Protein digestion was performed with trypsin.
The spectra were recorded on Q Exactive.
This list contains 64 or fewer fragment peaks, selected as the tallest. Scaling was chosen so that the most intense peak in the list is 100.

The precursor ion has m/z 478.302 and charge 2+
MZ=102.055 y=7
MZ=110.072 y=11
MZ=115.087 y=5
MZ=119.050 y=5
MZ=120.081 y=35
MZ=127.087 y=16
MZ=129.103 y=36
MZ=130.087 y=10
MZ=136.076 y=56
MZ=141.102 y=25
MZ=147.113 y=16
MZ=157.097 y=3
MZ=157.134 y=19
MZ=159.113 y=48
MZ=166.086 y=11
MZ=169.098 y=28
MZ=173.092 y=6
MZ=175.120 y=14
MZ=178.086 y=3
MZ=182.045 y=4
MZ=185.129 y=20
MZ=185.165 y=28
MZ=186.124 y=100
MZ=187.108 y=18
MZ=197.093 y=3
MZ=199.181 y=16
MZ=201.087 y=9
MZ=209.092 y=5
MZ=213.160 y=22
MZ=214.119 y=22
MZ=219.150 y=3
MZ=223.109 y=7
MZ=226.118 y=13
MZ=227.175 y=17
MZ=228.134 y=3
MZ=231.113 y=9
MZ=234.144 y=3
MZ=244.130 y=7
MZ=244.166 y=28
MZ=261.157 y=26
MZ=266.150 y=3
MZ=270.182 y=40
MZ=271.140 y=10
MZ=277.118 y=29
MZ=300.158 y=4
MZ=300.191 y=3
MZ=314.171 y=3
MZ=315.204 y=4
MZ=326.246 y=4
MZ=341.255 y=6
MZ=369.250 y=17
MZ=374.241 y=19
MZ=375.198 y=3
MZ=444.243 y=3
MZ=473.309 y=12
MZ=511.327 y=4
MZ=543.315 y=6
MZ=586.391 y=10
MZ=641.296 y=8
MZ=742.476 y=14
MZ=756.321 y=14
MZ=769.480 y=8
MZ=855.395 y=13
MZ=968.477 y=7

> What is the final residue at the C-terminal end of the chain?
It is lysine (K).

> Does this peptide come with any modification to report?
Nope.

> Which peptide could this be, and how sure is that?
- NVGVIVLNK | 99%

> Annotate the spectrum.
* 129.103 = y1-H2O
* 130.087 = y1-NH3
* 147.113 = y1
* 186.124 = a2
* 197.093 = b2-NH3
* 214.119 = b2
* 244.130 = y2-NH3
* 261.157 = y2
* 270.182 = int. GVI
* 271.140 = b3
* 326.246 = int. IVL
* 369.250 = int. VGVI
* 374.241 = y3
* 473.309 = y4
* 586.391 = y5
* 742.476 = y7

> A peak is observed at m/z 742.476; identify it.
The signal at m/z 742.476 is annotated y7: the last 7 residues (GVIVLNK), charge 1+.

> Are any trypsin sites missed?
Missed sites: 0.

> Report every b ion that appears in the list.
b2 and b3.